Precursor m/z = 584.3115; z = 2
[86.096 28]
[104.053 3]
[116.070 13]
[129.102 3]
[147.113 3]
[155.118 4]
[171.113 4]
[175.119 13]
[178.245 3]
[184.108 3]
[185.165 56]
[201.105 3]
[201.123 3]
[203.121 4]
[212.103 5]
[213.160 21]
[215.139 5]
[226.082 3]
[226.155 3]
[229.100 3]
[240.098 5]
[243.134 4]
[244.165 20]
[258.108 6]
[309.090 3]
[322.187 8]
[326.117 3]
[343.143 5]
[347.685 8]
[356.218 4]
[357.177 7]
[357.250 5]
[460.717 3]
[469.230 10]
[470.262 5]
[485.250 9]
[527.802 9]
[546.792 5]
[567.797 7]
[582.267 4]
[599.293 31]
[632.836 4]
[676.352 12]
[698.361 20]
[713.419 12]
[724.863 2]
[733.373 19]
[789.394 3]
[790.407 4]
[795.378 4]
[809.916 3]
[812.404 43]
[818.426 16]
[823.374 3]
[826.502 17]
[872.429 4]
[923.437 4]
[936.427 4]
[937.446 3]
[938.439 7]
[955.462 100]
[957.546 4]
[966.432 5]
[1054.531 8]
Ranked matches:
1. LVE(me)NVNYFR	0.90
Modifications: methylation on E3 | Molecular formula: C54H82N14O15 | Monoisotopic mass: 1166.6084 Da | Precursor mass error: +0.0 ppm | Cleavages seen: 8 of 8 | Neutral mass: 1166.608 Da | Order taken from the database: none
Peaks accounted for: 86.096: imm. L/I | 175.119: y1 | 185.165: a2 | 213.160: b2 | 215.139: internal VE(me)-28 | 240.098: internal E(me)N-18 | 243.134: internal VE(me) | 258.108: internal E(me)N | 322.187: y2 | 356.218: b3 | 357.177: internal VE(me)N | 469.230: y7-18^2 | 470.262: b4 | 485.250: y3 | 582.267: y4-17 | 599.293: y4 | 698.361: y5 | 795.378: y6-17 | 812.404: y6 | 937.446: y7-18 | 938.439: y7-17 | 955.462: y7 | 1054.531: y8

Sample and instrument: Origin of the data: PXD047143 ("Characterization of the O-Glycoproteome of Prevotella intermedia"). Sample organism: Prevotella intermedia ATCC 25611 = DSM 20706. The sample: strain: ATCC 25611. Enzyme: trypsin. Instrument | Orbitrap Fusion Lumos.